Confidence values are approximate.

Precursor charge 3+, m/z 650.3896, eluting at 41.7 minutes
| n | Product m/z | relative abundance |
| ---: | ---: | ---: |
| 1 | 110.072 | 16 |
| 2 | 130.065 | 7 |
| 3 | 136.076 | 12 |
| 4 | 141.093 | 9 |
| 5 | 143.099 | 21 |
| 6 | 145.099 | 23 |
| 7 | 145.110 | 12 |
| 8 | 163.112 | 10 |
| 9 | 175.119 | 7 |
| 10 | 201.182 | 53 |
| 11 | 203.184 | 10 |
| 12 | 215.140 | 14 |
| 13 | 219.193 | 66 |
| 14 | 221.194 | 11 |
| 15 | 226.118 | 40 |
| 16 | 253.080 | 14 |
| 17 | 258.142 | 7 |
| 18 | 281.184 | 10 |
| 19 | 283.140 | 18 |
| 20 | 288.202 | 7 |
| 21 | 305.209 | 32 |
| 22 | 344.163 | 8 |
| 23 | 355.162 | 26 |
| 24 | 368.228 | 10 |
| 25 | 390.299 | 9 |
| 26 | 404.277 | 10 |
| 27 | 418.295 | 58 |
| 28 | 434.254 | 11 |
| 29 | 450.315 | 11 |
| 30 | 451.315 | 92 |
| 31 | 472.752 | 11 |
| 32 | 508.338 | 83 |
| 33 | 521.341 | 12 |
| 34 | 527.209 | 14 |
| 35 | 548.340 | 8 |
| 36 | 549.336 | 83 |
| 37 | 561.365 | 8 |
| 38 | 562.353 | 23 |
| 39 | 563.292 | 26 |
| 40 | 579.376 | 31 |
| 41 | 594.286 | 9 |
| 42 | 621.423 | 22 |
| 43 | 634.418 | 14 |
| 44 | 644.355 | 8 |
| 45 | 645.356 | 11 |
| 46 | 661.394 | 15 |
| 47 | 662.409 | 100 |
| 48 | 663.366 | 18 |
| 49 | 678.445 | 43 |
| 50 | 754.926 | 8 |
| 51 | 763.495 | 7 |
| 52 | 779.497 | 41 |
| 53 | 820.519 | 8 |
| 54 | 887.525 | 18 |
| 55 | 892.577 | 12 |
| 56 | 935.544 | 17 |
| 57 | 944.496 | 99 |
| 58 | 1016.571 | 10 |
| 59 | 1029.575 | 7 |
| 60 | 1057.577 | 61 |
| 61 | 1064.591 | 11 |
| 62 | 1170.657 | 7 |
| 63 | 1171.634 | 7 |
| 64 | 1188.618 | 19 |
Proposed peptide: [iTRAQ8plex]-EEVPAGGIITGIGK[iTRAQ8plex]
Probability: 0.99
Molecular formula: C73[13C]14H149N21[15N]2O26
Monoisotopic mass: 1948.1455 Da
Intensity explained: 40%
Bonds covered: 9 of 13
Species: Penaeus vannamei
Order not fixed by the main ion series: V3-G7
Labelled peaks: 944.496 [b7], 451.315 [y1], 508.338 [y2], 1057.577 [b8], 678.445 [y4], 779.497 [y5], 226.118 [internal PAG], 305.209 [whole tag], 563.292 [b2], 621.423 [y3], 283.140 [internal PAGG], 892.577 [y6], 434.254 [b1], 644.355 [b3-H2O], 1170.657 [b9]

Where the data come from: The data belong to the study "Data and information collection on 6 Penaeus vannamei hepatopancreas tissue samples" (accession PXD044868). The biological material was derived from Penaeus vannamei. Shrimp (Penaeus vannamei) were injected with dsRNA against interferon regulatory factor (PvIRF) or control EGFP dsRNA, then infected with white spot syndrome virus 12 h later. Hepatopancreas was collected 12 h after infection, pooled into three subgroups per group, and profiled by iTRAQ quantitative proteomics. Recorded for this sample: material: hepatopancreas; treatment: white spot syndrome virus infection; time: 12 h post infection. Digest: trypsin. MS used: Q Exactive HF.